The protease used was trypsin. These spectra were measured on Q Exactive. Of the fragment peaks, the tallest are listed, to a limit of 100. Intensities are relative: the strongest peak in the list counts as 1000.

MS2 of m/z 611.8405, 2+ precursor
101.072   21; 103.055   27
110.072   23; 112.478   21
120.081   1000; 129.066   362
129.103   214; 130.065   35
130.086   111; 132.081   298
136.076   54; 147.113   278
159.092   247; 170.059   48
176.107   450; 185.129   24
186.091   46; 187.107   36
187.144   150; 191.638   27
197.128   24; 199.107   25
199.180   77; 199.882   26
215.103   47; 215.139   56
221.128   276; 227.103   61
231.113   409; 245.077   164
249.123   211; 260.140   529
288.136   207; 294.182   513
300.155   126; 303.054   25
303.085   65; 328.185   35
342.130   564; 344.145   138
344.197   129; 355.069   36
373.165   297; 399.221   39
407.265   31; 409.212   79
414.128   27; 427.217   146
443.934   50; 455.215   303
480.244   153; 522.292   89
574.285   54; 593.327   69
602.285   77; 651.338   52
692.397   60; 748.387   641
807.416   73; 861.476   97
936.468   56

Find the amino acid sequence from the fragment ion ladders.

Precursor m/z 611.8405, charge 2+, neutral mass 1221.666 Da.

For the y series, read from the C-terminus and start from water plus a proton (19.018):
y1 147.113: +128.095 = K
y2 294.182: +147.069 = F
y3 407.265: +113.083 = L/I
y4 522.292: +115.027 = D
y5 651.338: +129.046 = E
y6 748.387: +97.049 = P
y7 861.476: +113.089 = L/I
The whole peptide (MH+) lies 361.20 above the last y ion, matching a gap that this step does not resolve

Sequence with mass gaps: (361.20 Da)LPEDLFK. Any L could be I.

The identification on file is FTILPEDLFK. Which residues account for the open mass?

361.20: FTI, 361.200 by calculation
Whole peptide: calculated 1221.665 Da, measured 1221.666.

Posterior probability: 99%
Ions assigned: Imm-F at 120.081 | y1-H2O at 129.103 | y1-NH3 at 130.086 | y1 at 147.113 | a2 at 221.128 | b2-H2O at 231.113 | b2 at 249.123 | y2 at 294.182 | PED internal at 342.130 | b3-H2O at 344.197 | y3 at 407.265 | LPED internal at 455.215 | y4 at 522.292 | PEDLF internal at 602.285 | y5 at 651.338 | y6 at 748.387 | y7 at 861.476
Probably mixed in: TWEDVLADFK/2 at m/z 612.30, with b2 at 288.136 | y4 at 480.244 | y5 at 593.327 | y6 at 692.397 | y8 at 936.468